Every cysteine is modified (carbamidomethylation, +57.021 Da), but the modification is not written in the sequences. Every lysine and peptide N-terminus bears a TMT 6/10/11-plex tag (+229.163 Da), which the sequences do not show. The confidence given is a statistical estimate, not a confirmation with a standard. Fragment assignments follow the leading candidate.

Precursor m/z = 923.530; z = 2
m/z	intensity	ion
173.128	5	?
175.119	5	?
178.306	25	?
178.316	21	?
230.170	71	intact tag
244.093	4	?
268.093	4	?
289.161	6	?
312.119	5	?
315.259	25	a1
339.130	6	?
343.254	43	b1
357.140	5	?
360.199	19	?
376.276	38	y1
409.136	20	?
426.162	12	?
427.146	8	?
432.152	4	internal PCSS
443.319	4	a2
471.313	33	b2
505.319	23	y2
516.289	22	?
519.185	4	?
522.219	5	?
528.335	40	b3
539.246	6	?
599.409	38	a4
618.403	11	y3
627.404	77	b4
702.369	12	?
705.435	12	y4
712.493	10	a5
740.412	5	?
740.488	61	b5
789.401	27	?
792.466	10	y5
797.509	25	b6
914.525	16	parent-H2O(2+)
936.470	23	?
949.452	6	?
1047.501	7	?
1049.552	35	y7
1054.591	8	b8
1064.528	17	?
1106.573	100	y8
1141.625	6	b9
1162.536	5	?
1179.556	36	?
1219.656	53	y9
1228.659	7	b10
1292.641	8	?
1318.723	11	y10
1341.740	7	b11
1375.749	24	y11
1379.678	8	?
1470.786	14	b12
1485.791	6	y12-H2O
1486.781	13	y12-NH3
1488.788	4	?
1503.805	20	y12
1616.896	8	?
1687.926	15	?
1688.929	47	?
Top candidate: IQGVIGPCSSLEK, 99%
Modified residues: only the fixed ones; Theoretical neutral mass: 1845.0436 Da; Neutral mass: 1845.045 Da

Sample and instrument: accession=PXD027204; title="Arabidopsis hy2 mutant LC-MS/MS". The sample was obtained from Arabidopsis thaliana. Enzymatic digestion was performed using trypsin. Which instrument and fragmentation? Orbitrap Fusion Lumos and HCD.